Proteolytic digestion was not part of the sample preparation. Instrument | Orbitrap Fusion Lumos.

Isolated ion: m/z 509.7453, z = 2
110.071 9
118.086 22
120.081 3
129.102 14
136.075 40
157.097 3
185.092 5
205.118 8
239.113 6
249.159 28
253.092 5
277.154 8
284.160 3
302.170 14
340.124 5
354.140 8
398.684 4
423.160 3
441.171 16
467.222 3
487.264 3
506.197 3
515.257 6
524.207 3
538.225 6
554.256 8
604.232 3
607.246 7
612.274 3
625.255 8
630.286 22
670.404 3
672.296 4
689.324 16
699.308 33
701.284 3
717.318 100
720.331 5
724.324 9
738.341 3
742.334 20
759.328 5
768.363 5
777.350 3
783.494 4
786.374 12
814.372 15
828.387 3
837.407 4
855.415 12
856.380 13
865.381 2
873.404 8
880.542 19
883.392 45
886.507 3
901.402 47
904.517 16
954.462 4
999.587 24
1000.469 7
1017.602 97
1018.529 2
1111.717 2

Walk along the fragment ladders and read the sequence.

For the precursor at m/z 509.7453 in charge state 2+, the neutral mass is 1017.476 Da.

y ions: C-terminus first, starting mass water plus a proton (19.018):
y1 118.086: +99.068 = V
y2 205.118: +87.032 = S
y3 302.170: +97.052 = P
y? 742.334: +440.164 = a gap (residues unknown)
y? 855.415: +113.081 = L/I
Last y ion to whole peptide (MH+): 163.07 = Y

b fragments, read from the N-terminus, starting with one proton (1.007):
b2 277.154: +276.147 = possibly L/I + Y
b4 515.257: +238.103 = possibly H + T
b5 630.286: +115.029 = D
b6 717.318: +87.032 = S
b7 814.372: +97.054 = P
b8 901.402: +87.030 = S
Spacing between the final b ion and MH+ minus water: 99.07 = V

These steps get as far as YL<gap 238.103>DSPSV, leaving the gaps open. Mass does not tell L from I, so L stands for either.

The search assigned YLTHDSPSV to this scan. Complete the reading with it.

The gap of 238.103 is TH, calculated 238.107.
Total: 1017.477 Da calculated, 1017.476 Da from the precursor.

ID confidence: high, 99%
Peaks accounted for: immonium H 110.071; y1 118.086; immonium Y 136.075; internal SP-28 157.097; internal SP 185.092; y2 205.118; internal TH 239.113; a2 249.159; internal HD 253.092; b2 277.154; y3-18 284.160; y3 302.170; internal HDS 340.124; internal THD 354.140; b7-18^2 398.684; internal THDS 441.171; internal LTHD 467.222; a4 487.264; b4 515.257; b5-18 612.274; b5 630.286; a6 689.324; b6-18 699.308; b6 717.318; y7-18 724.324; y7 742.334; a7 786.374; b7 814.372; y8-18 837.407; y8 855.415; a8 873.404; b8-18 883.392; b8 901.402